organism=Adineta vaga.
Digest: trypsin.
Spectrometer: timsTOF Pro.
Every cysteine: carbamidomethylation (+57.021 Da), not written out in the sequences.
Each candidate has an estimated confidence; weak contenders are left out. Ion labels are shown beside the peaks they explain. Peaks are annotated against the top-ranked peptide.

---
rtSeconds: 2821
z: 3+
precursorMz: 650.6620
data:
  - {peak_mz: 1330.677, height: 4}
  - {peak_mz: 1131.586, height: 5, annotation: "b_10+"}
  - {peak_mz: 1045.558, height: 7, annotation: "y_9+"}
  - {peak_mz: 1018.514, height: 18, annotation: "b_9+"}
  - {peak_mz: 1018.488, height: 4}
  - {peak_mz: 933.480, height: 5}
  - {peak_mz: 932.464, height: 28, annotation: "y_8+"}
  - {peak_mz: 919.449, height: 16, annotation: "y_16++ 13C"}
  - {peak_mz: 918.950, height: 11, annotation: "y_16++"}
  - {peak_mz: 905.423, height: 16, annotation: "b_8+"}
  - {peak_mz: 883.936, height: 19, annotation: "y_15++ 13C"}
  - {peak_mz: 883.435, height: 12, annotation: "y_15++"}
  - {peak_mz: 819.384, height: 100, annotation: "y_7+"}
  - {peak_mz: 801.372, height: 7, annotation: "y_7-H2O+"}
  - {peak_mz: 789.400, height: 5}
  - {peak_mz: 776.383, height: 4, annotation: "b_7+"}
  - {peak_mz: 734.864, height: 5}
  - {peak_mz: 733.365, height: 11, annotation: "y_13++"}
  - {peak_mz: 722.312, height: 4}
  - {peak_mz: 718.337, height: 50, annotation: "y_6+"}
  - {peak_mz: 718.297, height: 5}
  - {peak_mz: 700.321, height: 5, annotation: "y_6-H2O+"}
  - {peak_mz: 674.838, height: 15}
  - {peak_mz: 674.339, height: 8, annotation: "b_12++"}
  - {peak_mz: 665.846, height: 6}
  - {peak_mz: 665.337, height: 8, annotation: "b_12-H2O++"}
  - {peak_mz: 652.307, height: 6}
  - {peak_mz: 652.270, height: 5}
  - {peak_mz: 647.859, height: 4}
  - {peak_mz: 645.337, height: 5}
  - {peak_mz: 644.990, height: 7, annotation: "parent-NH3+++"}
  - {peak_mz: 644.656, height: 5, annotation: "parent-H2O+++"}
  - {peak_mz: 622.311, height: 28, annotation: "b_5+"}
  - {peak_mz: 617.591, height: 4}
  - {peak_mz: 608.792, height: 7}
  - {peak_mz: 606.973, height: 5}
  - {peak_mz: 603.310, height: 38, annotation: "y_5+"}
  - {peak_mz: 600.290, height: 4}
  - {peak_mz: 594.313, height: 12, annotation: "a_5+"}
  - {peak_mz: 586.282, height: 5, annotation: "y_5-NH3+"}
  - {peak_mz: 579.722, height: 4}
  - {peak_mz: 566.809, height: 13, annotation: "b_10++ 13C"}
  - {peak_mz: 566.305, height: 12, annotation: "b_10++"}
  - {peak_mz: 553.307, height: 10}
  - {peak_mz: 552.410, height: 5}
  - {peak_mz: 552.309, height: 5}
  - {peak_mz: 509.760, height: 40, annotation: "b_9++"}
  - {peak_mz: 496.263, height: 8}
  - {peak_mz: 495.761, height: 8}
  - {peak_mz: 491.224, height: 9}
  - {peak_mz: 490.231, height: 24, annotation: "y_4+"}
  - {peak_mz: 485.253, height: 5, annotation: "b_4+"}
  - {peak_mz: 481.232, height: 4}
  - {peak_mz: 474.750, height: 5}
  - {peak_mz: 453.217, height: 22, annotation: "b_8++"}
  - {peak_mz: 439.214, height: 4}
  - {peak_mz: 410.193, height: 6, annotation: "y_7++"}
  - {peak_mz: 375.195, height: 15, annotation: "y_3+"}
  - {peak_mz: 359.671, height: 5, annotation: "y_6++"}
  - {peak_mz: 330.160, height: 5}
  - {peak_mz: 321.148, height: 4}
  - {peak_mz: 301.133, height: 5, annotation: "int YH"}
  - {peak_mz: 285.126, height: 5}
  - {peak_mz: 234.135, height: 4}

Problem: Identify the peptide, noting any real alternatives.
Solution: LAYHHPGT[Formyl]LITDLDAER, probability 0.90

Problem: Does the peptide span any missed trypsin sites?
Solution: Zero missed sites.

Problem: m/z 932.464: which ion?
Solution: m/z 932.464 represents y_8+, namely the last 8 residues (ITDLDAER), charge 1+.

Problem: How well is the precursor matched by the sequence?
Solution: m/z (calc) = 650.6620; error = -0.1 ppm.

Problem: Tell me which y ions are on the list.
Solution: y3, y4, y5, y6, y7, y8, y9, y13, y15 and y16.